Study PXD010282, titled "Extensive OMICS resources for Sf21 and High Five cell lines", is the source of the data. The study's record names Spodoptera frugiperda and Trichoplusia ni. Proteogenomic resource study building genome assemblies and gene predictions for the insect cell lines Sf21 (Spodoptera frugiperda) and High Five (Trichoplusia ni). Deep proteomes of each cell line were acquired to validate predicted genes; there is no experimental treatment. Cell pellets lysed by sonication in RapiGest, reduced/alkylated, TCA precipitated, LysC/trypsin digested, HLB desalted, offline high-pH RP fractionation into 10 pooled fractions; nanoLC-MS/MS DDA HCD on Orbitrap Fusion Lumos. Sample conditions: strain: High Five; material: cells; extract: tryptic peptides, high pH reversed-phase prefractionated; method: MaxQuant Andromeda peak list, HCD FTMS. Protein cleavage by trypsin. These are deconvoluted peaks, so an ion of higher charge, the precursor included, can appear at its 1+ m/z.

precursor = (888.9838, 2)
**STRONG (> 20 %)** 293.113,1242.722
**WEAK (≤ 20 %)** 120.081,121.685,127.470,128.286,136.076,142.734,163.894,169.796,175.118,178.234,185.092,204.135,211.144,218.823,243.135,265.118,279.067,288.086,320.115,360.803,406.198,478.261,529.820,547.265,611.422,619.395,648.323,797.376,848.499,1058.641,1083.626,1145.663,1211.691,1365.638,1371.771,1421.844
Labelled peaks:
175.118 y_1
619.395 y_5
848.499 y_7
1058.641 y_9
529.820 y_9^2
1145.663 y_10
1242.722 y_11
1371.771 y_12
293.113 b_2
406.198 b_3
265.118 a_2
185.092 int. PS
211.144 int. PL
243.135 int. EL
120.081 immonium F
136.076 immonium Y
Top hit: YELEPSPLTQFILAR (0.99)
Elemental formula: C83H129N19O24; Mass error: +4.1 ppm; Explained intensity: 74%; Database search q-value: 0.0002; Order not shown by the fragments: Y1-E2, P7-L8, T9-Q10, F11-A14